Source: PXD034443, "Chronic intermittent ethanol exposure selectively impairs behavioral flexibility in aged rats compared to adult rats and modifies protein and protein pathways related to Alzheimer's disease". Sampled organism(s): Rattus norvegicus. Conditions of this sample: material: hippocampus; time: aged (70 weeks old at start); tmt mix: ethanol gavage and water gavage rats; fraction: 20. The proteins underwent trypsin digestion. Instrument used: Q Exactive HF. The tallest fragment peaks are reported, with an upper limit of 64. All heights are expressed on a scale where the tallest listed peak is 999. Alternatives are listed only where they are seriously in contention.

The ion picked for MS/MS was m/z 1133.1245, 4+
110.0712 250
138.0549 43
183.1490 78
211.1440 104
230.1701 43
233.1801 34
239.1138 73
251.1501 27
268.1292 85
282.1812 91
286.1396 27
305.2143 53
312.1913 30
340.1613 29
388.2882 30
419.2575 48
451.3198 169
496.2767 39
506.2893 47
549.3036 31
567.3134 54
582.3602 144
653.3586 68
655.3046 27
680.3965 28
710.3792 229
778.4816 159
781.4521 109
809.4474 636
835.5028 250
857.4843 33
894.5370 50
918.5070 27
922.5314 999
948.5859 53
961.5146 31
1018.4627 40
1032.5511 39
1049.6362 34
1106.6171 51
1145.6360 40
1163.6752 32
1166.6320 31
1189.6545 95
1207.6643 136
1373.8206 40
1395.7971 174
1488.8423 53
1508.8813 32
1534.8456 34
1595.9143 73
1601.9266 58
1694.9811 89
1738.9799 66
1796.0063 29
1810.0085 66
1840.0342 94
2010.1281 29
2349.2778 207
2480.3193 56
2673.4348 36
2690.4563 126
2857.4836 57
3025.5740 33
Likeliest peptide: no reliable match